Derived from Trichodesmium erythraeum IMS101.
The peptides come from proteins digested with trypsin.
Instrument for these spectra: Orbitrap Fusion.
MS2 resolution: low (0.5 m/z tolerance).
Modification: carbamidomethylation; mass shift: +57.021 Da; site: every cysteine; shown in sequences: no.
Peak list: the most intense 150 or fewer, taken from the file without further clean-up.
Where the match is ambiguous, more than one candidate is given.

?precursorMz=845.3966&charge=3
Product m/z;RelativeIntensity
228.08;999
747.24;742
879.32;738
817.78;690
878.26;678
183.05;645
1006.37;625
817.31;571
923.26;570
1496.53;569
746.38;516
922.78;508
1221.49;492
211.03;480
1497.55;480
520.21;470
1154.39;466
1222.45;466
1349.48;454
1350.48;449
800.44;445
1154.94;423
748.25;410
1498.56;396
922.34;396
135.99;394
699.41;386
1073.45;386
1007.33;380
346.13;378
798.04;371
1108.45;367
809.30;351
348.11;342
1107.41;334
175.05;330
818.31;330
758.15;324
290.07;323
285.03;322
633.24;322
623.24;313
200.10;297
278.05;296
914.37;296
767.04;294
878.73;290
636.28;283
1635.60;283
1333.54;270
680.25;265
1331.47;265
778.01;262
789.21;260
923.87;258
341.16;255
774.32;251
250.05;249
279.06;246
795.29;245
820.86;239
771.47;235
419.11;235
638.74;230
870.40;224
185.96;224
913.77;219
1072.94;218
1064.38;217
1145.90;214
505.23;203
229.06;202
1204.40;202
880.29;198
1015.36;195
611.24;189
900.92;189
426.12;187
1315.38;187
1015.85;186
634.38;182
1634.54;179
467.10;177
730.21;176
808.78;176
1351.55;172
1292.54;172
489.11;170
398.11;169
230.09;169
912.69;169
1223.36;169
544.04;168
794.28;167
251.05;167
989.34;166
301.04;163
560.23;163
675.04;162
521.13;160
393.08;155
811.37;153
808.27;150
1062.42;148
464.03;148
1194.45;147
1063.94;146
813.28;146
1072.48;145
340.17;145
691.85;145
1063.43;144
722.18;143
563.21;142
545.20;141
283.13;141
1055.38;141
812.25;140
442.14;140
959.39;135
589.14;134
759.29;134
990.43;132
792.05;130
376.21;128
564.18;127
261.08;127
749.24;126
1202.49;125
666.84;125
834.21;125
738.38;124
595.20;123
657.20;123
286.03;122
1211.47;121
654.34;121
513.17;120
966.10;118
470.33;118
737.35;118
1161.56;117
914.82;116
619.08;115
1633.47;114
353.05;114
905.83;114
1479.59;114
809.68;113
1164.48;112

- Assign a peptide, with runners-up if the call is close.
  1. LNYDGQPLHFQNTQMNITEDR - 99%

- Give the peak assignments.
  immonium Y 135.99
y1 175.05
b2-NH3 211.03
b2 228.08
y2 290.07
y3 419.11
b4-NH3 489.11
y4 520.21
y4 iso1 521.13
b5 563.21
y10 2+ 611.24
y5 633.24
b11 2+ 657.20
y6-NH3 730.21
y6 747.24
y6 iso1 748.25
y13 2+ 817.78
y7 878.26
y15 2+ 922.78
y8-NH3 989.34
y8-NH3 iso1 990.43
y8 1006.37
y8 iso1 1007.33
y17 2+ 1015.36
y18 2+ 1072.94
y9 1107.41
y19 2+ 1154.39
y20 2+ 1211.47
y10 1221.49
y10 iso1 1222.45
y11 1349.48
y11 iso1 1350.48
y12 1496.53
y12 iso1 1497.55